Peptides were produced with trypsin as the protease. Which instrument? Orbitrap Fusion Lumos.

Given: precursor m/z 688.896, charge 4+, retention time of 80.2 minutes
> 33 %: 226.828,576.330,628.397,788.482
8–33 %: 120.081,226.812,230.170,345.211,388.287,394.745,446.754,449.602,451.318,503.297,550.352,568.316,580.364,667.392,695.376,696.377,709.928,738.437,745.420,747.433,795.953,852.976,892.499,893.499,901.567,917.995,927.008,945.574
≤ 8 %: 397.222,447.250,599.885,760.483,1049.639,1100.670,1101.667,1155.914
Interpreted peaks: 120.081 -> F immonium, 451.318 -> y1, 550.352 -> y4 2+, 576.330 -> b3, 580.364 -> y2, 599.885 -> y5 2+, 628.397 -> y6 2+, 667.392 -> y3, 709.928 -> y7 2+, 738.437 -> y8 2+, 760.483 -> a5, 788.482 -> b5, 795.953 -> y9 2+, 852.976 -> y10 2+, 901.567 -> b6, 917.995 -> y11-NH3 2+
Match: (+304.21)-VGDIVIFNDGYGVK(+304.21)SEK(+304.21) (99%)
Formula: C107[13C]21H205N23[15N]6O36; Monoisotopic mass: 2751.5629 Da; Share of listed intensity explained: 60%; Backbone bonds with an ion: 13 of 16; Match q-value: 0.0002; Measured neutral mass: 2751.555 Da; Residues whose order the peaks leave open: V1-D3, I4-V5